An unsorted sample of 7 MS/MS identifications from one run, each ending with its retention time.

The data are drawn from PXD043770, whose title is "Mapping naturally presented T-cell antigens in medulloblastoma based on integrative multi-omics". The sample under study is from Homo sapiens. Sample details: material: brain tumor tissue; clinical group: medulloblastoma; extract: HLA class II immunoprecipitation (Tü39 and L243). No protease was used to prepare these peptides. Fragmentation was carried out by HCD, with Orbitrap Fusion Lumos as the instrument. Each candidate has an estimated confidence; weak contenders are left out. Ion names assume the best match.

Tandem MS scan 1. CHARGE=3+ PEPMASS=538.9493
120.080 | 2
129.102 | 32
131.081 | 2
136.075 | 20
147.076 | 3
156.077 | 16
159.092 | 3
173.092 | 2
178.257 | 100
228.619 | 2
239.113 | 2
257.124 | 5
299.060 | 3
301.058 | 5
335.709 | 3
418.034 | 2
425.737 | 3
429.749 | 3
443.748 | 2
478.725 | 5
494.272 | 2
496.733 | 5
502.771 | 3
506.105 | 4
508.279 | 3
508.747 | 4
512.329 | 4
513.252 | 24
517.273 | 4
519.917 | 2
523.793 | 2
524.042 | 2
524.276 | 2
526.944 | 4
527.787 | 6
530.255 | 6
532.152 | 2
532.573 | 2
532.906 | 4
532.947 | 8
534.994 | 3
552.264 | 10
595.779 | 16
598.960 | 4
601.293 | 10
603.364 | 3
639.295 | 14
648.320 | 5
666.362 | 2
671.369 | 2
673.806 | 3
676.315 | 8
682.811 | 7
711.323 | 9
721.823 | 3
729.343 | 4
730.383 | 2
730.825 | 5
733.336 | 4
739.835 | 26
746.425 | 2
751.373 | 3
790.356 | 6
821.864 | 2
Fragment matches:
156.077	y1
257.124	y2
530.255	y5
601.293	y6
729.343	y7
751.373	y13^2+
512.329	b4
443.748	b7^2+
730.383	b13^2+
239.113	y2-H2O
532.947	precursor-H2O^3+
159.092	imm W
Likeliest peptide: IRNKWSTQASSVTH
Assignment confidence: 99%
Elution time: 25.9 minutes

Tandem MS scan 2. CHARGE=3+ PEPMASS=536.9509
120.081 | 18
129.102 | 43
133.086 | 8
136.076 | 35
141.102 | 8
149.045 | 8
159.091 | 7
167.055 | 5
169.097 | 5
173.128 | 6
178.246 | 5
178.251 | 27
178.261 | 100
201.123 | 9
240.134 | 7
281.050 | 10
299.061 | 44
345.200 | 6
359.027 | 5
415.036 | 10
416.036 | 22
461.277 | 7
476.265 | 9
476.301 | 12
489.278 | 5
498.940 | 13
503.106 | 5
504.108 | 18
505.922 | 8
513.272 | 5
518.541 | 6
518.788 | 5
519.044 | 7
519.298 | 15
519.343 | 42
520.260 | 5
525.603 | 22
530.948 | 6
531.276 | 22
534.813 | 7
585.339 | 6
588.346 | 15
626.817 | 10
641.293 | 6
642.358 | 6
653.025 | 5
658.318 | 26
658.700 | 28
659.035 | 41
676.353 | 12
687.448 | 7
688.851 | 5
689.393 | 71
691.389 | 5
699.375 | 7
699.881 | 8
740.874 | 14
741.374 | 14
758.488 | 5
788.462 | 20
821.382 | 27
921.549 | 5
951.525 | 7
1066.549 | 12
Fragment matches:
489.278	y4
588.346	y5
689.393	y6
345.200	y6^2+
788.462	y7
951.525	y8
476.265	y8^2+
1066.549	y9
626.817	y10^2+
676.353	y11^2+
740.874	y12^2+
658.318	b5
821.382	b6
240.134	b2-H2O
641.293	b5-NH3
530.948	precursor-H2O^3+
531.276	precursor-NH3^3+
136.076	imm Y
159.091	imm W
741.374	y12^2+ M+1
Likeliest peptide: KEVWDYVTVRKDA
Assignment confidence: 99%
Elution time: 45.7 minutes

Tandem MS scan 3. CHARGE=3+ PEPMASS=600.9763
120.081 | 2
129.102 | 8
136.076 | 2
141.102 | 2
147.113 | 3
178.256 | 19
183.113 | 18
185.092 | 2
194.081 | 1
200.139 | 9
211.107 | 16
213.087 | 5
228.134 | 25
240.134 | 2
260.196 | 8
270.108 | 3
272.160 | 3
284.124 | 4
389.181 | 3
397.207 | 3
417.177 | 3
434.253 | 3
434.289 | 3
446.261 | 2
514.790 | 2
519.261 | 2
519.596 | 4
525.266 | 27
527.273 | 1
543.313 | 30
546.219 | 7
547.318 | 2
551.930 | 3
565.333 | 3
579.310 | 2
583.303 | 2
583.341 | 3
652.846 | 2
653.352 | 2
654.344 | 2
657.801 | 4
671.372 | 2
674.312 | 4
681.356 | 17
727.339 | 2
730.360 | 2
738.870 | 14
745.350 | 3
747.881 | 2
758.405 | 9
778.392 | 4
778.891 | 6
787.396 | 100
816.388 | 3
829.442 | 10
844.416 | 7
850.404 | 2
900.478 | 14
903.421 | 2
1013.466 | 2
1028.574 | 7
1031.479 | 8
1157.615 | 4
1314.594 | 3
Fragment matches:
147.113	y1
260.196	y2
446.261	y4
543.313	y5
272.160	y5^2+
671.372	y6
758.405	y7
829.442	y8
900.478	y9
1028.574	y10
514.790	y10^2+
1157.615	y11
579.310	y11^2+
652.846	y12^2+
681.356	y13^2+
738.870	y14^2+
787.396	y15^2+
525.266	y15^3+
844.416	y16^2+
228.134	b2
129.102	y1-H2O
654.344	y6-NH3
730.360	y14-NH3^2+
778.392	y15-H2O^2+
211.107	b2-NH3
200.139	a2
185.092	internal PD-CO
213.087	internal PD
270.108	internal PDG
284.124	internal PGE
397.207	internal PGEL
417.177	internal PDGF
546.219	internal PDGFE
674.312	internal PDGFEK
120.081	imm F
653.352	y12^2+ M+1
778.891	y15-H2O^2+ M+1
Likeliest peptide: LNPDGFEKAASQPGELK
Assignment confidence: 99%
Elution time: 46.6 minutes

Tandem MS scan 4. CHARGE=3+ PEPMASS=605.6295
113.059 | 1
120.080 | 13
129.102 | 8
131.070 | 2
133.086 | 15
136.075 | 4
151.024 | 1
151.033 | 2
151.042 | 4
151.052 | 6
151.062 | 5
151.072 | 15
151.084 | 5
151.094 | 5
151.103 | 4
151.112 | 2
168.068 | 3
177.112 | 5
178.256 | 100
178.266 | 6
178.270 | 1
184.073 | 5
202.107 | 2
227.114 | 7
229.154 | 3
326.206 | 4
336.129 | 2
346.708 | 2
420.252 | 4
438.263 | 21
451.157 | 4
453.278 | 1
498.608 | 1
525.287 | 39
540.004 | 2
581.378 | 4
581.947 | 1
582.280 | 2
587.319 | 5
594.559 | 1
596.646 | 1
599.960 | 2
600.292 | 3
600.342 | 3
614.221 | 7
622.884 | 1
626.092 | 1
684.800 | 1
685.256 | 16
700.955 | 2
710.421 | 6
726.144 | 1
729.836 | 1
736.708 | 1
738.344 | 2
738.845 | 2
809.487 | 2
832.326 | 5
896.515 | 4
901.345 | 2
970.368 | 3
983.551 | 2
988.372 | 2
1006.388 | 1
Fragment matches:
227.114	y2
453.278	y4
581.378	y5
710.421	y6
809.487	y7
896.515	y8
983.551	y9
336.129	b3
451.157	b4
614.221	b5
685.256	b6
832.326	b7
1006.388	b9
738.344	b13^2+
346.708	y6-H2O^2+
901.345	b8-H2O
988.372	b9-H2O
729.836	b13-NH3^2+
120.080	imm F
136.075	imm Y
738.845	b13^2+ M+1
Likeliest peptide: [Gln->pyro-Glu]-QSHDYAFSSVEKLLHA
Assignment confidence: 99%
Elution time: 71.4 minutes

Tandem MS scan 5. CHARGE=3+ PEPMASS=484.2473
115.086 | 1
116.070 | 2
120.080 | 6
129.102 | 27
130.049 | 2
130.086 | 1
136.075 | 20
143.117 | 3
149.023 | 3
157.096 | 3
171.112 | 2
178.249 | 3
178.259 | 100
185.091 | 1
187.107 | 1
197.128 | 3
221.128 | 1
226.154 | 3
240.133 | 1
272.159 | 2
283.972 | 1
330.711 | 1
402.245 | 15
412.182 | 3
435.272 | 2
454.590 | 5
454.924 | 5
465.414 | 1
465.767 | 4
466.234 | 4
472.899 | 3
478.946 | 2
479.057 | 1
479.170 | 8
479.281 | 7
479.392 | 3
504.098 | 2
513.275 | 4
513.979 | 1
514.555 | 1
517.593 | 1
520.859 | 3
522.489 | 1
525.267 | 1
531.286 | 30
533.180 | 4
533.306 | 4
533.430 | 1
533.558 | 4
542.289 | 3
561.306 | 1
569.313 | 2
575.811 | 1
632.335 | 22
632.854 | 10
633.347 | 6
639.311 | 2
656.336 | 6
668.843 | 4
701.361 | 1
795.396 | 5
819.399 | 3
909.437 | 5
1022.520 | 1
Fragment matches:
402.245	y4
531.286	y5
632.335	y6
795.396	y7
909.437	y8
1022.520	y9
575.811	y10^2+
668.843	y12^2+
542.289	b5
656.336	b6
819.399	b7
171.112	y2-H2O
513.275	y5-H2O
412.182	b4-NH3
525.267	b5-NH3
639.311	b6-NH3
136.075	imm Y
Likeliest peptide: NGEKINYTEGRAV
Assignment confidence: 99%
Elution time: 30.2 minutes

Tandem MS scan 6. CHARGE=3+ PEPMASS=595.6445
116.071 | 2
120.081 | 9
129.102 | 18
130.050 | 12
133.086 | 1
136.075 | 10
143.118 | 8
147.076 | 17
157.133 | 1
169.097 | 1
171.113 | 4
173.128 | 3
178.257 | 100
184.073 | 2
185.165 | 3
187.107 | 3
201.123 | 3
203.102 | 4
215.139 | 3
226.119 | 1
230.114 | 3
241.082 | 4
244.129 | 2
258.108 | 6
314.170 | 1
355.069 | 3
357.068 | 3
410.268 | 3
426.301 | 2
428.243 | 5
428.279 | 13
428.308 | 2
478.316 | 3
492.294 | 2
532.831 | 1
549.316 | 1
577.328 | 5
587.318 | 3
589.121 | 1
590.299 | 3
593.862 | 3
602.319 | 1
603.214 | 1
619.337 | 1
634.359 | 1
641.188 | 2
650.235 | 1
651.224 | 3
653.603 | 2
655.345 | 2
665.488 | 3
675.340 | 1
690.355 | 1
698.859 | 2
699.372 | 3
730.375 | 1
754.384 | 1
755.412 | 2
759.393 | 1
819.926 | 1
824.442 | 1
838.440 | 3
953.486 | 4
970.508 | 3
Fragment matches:
147.076	y1
171.113	b2
549.316	b5
824.442	b7
953.486	b8
655.345	b11^2+
698.859	b12^2+
755.412	b13^2+
819.926	b14^2+
130.050	y1-NH3
258.108	y2-H2O
690.355	b12-NH3^2+
143.118	a2
120.081	imm F
Likeliest peptide: AVIQHFQEKVESLEQ
Assignment confidence: 99%
Elution time: 51.4 minutes

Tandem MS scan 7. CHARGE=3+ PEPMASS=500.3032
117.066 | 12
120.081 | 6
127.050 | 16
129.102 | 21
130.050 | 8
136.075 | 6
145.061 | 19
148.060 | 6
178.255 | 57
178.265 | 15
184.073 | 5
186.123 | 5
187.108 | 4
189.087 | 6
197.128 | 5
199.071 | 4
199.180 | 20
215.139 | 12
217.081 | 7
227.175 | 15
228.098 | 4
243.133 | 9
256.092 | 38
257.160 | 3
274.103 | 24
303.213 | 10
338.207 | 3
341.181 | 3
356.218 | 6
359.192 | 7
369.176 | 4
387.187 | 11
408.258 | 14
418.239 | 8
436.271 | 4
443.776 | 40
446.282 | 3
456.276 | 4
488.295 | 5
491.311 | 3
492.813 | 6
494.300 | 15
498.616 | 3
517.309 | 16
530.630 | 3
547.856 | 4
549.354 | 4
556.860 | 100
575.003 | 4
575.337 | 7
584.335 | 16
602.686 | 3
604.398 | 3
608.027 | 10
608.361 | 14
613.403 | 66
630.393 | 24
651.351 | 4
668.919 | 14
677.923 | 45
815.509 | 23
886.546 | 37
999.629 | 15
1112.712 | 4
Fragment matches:
303.213	y2
418.239	y3
517.309	y4
630.393	y5
815.509	y7
408.258	y7^2+
886.546	y8
443.776	y8^2+
999.629	y9
1112.712	y10
556.860	y10^2+
613.403	y11^2+
677.923	y12^2+
145.061	b2
274.103	b3
387.187	b4
129.102	y1-H2O
491.311	y9-H2O^2+
547.856	y10-H2O^2+
604.398	y11-H2O^2+
668.919	y12-H2O^2+
127.050	b2-H2O
256.092	b3-H2O
369.176	b4-H2O
117.066	a2
359.192	a4
494.300	precursor-H2O^3+
186.123	internal GK
189.087	internal SE-CO
199.071	internal SE-H2O
199.180	internal II-CO
215.139	internal EI-CO
217.081	internal SE
227.175	internal II
243.133	internal EI
257.160	internal AGK
338.207	internal EII-H2O
356.218	internal EII
Likeliest peptide: GSEIIIAGKLVDRK
Assignment confidence: 99%
Elution time: 41.5 minutes